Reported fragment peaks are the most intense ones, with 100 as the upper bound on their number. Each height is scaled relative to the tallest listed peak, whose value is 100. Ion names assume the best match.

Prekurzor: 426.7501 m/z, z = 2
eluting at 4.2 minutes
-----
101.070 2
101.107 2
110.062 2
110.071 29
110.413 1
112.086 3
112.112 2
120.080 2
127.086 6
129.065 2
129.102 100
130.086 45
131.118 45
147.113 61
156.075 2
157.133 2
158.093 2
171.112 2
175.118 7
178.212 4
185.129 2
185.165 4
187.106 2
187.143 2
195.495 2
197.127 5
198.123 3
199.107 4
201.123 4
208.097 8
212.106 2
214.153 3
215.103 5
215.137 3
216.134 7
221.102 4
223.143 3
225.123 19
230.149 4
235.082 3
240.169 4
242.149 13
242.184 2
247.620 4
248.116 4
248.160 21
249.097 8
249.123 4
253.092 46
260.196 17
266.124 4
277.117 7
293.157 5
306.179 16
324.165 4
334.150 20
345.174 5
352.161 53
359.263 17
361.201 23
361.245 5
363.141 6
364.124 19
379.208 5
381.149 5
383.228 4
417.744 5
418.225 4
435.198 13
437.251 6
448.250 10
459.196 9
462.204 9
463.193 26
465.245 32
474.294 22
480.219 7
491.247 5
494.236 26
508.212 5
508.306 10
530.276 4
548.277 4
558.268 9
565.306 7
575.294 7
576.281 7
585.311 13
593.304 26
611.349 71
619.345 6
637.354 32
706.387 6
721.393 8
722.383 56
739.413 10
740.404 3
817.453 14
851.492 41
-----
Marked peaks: {"y1": 147.113, "y2": 260.196, "y3": 359.263, "y4": 474.294, "y5": 611.349, "y5^2": 306.179, "y6": 739.413, "b2": 242.149, "b3": 379.208, "b4": 494.236, "b4^2": 247.620, "b5": 593.304, "b6": 706.387, "y1-H2O": 129.102, "y1-NH3": 130.086, "y2-H2O": 242.184, "y6-H2O": 721.393, "y6-NH3": 722.383, "b2-NH3": 225.123, "b3-H2O": 361.201, "b5-H2O": 575.294, "b5-NH3": 576.281, "a2": 214.153, "a5": 565.306, "precursor-H2O^2": 417.744, "int HDV": 352.161, "int QHD": 381.149, "int HDVL": 465.245, "int QHDV": 480.219, "immonium Q": 101.070, "immonium K": 101.107, "immonium H": 110.071}
Leading candidate: LQHDVLK, 99%
Mods: none; Formula: C38H65N11O11; Theoretical neutral mass: 851.4865 Da; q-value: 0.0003

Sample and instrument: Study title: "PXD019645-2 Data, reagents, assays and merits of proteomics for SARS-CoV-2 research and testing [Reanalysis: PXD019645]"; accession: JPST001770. Proteolysis: trypsin. The mass spectrometer used for acquisition was Orbitrap Fusion Lumos.